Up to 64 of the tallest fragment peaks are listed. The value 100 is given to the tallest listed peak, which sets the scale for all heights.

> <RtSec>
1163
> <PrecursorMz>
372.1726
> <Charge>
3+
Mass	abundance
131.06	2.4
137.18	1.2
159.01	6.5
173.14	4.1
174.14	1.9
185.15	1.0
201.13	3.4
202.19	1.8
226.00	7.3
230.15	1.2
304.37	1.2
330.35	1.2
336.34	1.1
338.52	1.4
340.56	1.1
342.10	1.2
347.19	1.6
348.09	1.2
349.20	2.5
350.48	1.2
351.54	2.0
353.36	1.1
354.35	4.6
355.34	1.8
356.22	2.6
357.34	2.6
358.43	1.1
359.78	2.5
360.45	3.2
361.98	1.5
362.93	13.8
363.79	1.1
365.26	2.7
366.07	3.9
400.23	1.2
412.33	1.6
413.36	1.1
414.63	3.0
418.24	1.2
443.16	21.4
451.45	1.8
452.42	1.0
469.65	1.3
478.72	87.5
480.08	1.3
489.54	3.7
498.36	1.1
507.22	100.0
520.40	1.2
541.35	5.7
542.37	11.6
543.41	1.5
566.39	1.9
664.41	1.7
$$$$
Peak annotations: 131.06 = a2 | 159.01 = b2 | 349.20 = y5++ | 414.63 = y6++ | 443.16 = y7++ | 478.72 = y8++ | 507.22 = y9++
Sequences that fit: {"TGAGMMDC(cam)K(+8)K(+8)": "almost certain"}
Modified residues: carbamidomethylation on C8, a heavy SILAC label on K9 and a heavy SILAC label on K10; Calculated mass: 1113.4952 Da; Explained intensity: 66%; Backbone bonds with an ion: 5 of 9; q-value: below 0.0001; Residues the ladder does not order: M6-K10

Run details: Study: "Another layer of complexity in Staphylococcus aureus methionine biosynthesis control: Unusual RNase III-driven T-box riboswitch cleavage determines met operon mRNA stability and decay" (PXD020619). This sample is of Staphylococcus aureus subsp. aureus str. Newman origin. Glass-bead lysis, TCEP reduction, iodoacetamide alkylation, tryptic in-solution digest, C18 ZipTip desalting; nanoLC (20 cm C18, 180 min acetonitrile gradient) on Orbitrap Elite/Velos Pro, full scan at 60,000 resolution, top-20 CID MS/MS in ion trap. The digestion used trypsin. Tandem mass spectra were obtained by CID. Fragment m/z values are accurate only to about 0.5.